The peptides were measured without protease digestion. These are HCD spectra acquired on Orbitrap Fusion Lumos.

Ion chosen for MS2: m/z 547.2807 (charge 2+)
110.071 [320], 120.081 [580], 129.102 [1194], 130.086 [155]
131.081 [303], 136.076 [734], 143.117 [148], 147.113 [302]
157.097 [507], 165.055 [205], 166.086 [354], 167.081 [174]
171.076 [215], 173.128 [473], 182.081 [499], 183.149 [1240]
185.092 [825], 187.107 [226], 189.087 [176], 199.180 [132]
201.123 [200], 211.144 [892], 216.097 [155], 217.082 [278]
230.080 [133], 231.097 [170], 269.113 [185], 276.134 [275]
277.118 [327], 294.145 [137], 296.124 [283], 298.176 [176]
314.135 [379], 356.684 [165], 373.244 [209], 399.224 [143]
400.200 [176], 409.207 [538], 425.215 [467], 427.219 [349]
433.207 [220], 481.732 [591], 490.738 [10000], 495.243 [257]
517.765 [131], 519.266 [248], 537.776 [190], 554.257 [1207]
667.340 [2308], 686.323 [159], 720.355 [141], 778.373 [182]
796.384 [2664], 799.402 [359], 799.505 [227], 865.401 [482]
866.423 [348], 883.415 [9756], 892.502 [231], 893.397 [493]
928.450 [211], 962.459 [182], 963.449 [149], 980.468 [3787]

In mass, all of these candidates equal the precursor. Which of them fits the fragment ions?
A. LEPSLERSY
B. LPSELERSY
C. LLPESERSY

B
Matched fragment ions of the b and y series: 8 for A, 12 for B and 6 for C.

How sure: very high, 99%
Explained peaks:
m/z 182.081: y1
m/z 269.113: y2
m/z 425.215: y3
m/z 554.257: y4
m/z 667.340: y5
m/z 796.384: y6
m/z 883.415: y7
m/z 980.468: y8
m/z 490.738: y8 2+
m/z 211.144: b2
m/z 298.176: b3
m/z 427.219: b4
m/z 778.373: y6-H2O
m/z 865.401: y7-H2O
m/z 433.207: y7-H2O 2+
m/z 962.459: y8-H2O
m/z 963.449: y8-NH3
m/z 481.732: y8-H2O 2+
m/z 409.207: b4-H2O
m/z 183.149: a2
m/z 399.224: a4
m/z 157.097: internal-PS-CO
m/z 167.081: internal-PS-H2O
m/z 185.092: internal-PS
m/z 189.087: internal-SE-CO
m/z 217.082: internal-SE
m/z 296.124: internal-PSE-H2O
m/z 314.135: internal-PSE
m/z 136.076: immonium Y